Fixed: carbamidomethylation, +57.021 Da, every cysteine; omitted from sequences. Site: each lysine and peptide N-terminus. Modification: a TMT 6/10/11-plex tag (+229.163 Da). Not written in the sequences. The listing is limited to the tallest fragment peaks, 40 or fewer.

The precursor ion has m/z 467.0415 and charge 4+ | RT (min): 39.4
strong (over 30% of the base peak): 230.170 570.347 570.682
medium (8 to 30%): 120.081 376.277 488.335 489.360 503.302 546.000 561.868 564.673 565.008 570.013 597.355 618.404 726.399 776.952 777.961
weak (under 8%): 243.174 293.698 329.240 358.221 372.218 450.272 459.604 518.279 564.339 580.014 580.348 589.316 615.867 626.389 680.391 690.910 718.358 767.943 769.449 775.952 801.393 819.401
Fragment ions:
120.081: Imm-F
230.170: tag ion
243.174: b2²⁺
329.240: b1
372.218: b4²⁺
376.277: y1
459.604: b7³⁺
488.335: y4²⁺
489.360: y2
561.868: y5²⁺
597.355: b3-NH3
615.867: b6-NH3²⁺
618.404: y3
626.389: y6²⁺
680.391: b7-NH3²⁺
690.910: y7²⁺
726.399: b4-NH3
Peptide matches:
1. VREEFKELK (prob. 99%)
PTMs: only the fixed ones; Formula: C77[13C]12H148N17[15N]3O22; Calculated monoisotopic mass: 1864.1391 Da; Intensity explained: 35%; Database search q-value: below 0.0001; Protein's organism: Homo sapiens; Residues the ladder does not order: none

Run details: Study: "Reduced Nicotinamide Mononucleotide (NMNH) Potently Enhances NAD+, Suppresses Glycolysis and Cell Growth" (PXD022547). Source organism: Homo sapiens. Sample conditions: material: cultured cells. Digestion was done with trypsin. The peptide ions were fragmented by HCD; the mass spectrometer was Orbitrap Fusion Lumos.